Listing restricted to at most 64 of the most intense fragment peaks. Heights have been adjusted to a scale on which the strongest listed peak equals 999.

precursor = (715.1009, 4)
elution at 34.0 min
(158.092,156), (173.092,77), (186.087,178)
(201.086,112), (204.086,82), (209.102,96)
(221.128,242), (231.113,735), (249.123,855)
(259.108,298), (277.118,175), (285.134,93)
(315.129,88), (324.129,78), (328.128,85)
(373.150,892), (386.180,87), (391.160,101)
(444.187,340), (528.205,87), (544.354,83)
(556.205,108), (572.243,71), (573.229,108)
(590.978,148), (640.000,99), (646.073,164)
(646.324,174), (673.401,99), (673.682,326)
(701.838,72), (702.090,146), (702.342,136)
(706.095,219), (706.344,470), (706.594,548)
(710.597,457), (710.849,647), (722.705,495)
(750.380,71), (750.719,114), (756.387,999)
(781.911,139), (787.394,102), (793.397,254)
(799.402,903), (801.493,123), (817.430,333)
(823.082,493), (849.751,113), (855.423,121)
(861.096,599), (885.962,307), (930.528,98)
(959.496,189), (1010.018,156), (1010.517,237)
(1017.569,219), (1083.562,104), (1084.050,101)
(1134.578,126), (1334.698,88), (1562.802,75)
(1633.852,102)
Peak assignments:
NA-28 internal: 158.092
AE-28 internal: 173.092
NA internal: 186.087
AE internal: 201.086
HA internal: 209.102
a2: 249.123
b2-18: 259.108
b2: 277.118
FH internal: 285.134
NAE internal: 315.129
HAD internal: 324.129
b3-18: 373.150
TFH internal: 386.180
b3: 391.160
b4-18: 444.187
y4: 544.354
b5-18: 573.229
y15(3+): 590.978
y16(3+): 640.000
y22(4+): 646.073
y22(4+) iso1: 646.324
y5: 673.401
y17(3+): 673.682
p-18(4+): 710.597
p-17(4+): 710.849
y18(3+): 722.705
y19(3+): 756.387
y13(2+): 781.911
y20(3+): 799.402
y6: 801.493
y14(2+): 817.430
y21(3+): 823.082
y22(3+): 861.096
y15(2+): 885.962
y7: 930.528
y16(2+): 959.496
y17(2+): 1010.018
y17(2+) iso1: 1010.517
y8: 1017.569
y18(2+): 1083.562
y11: 1334.698
y14: 1633.852
Peptide matches:
1. EFNAETFTFHADICTLSEKERQIK (prob. 99%)
PTMs: none; Chemical formula: C126H193N33O41S; Calculated mass: 2856.3752 Da; Mass error: -0.3 ppm; Bonds covered: 16 of 23; Precursor neutral mass: 2856.374 Da

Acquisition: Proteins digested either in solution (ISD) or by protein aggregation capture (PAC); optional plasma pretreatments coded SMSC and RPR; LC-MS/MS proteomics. Sample conditions: material: plasma. The proteins were cleaved with trypsin. The experiment used HCD for fragmentation.